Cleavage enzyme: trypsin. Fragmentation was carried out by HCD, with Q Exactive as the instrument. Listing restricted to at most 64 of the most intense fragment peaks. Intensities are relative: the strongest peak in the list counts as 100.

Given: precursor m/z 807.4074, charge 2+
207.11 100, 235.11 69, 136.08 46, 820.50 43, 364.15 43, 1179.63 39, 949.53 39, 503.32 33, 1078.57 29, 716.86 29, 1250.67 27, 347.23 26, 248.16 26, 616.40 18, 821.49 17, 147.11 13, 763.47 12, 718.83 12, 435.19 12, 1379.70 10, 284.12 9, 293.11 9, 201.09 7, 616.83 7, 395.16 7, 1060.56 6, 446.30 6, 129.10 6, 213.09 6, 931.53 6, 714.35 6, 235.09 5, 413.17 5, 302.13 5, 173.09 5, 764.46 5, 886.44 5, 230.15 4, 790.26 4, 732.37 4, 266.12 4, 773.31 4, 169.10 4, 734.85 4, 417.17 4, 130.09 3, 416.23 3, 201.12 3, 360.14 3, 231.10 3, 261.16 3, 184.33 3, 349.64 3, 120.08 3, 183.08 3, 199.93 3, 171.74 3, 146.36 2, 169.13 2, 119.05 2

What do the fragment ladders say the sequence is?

From precursor m/z 807.4074 and charge 2+, the neutral mass comes to 1612.800 Da.

Here is the y series, read from the C-terminus and starting from water plus a proton (19.018):
y1 147.11: +128.09 = K
y2 248.16: +101.05 = T
y3 347.23: +99.07 = V
y4 446.30: +99.07 = V
y5 503.32: +57.02 = G
y6 616.40: +113.08 = L/I
y7 763.47: +147.07 = F
y8 820.50: +57.03 = G
y9 949.53: +129.03 = E
y10 1078.57: +129.04 = E
y11 1179.63: +101.06 = T
y12 1250.67: +71.04 = A
y13 1379.70: +129.03 = E
From the last y ion to the intact peptide (MH+): 234.11 = possibly A + Y, or F + S, or H + P

Reading from the N-terminal end, the b series starts at a proton (1.007):
b2 235.11: +234.10 = possibly A + Y, or F + S, or H + P
b3 364.15: +129.04 = E
b4 435.19: +71.04 = A

Sequence with mass gaps: [gap 234.10]EATEEGFLGVVTK. Leu and Ile weigh the same, so both are written L.

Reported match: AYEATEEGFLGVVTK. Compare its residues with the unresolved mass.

Gap 234.10 -> AY (234.100)
Total: 1612.798 Da calculated, 1612.800 Da from the precursor.

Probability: 99%
Fragment matches: a2 (207.11); b2 (235.11); Imm-Y (136.08); y8 (820.50); b3 (364.15); y11 (1179.63); y9 (949.53); y5 (503.32); y10 (1078.57); y12 (1250.67); y3 (347.23); y2 (248.16); y6 (616.40); y1 (147.11); y7 (763.47); b4 (435.19); y13 (1379.70); internal-EAT-H2O (284.12); internal-YE (293.11); internal-EA (201.09); y12-H2O(2+) (616.83); y10-H2O (1060.56); y4 (446.30); y1-H2O (129.10); internal-TE-H2O (213.09); y9-H2O (931.53); internal-EAT (302.13); internal-AT (173.09); y2-H2O (230.15); b4-H2O (417.17); y1-NH3 (130.09); internal-TEE (360.14); internal-TE (231.10); Imm-F (120.08); internal-EA-H2O (183.08)